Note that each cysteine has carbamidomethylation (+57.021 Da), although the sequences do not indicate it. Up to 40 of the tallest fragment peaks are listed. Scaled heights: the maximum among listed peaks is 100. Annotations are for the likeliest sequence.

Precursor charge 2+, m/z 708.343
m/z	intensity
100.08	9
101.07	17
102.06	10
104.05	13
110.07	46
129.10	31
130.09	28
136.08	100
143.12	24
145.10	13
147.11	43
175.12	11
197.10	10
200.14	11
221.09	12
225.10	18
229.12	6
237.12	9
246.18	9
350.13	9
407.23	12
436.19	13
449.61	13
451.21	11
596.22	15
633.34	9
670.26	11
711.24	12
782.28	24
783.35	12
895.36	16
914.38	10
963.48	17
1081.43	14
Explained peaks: {"101.07": "immonium Q", "104.05": "immonium M", "110.07": "immonium H", "129.10": "y1-H2O", "130.09": "y1-NH3", "147.11": "y1", "229.12": "b2", "246.18": "y2", "633.34": "y5", "670.26": "b6", "783.35": "b7", "914.38": "b8", "963.48": "y8"}
Interpretation: LDSHGCIMQQVK
ID confidence: almost certain, 99%
Elemental formula: C58H98N18O19S2; Share of listed intensity explained: 41%; Bond coverage: 7 of 11; Protein match: Alpha-2-macroglobulin (A2M, F6QAD8); Precursor neutral mass: 1414.671 Da
Looks chimeric with: ATYGELADCCEK [z=2] - y3 436.19, y4 596.22, y5 711.24, y6 782.28, y7 895.36, y9 1081.43

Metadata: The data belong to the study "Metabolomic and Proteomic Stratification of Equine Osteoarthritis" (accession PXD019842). The sample analysed here came from Equus caballus. The digestion used trypsin. Run on Q Exactive.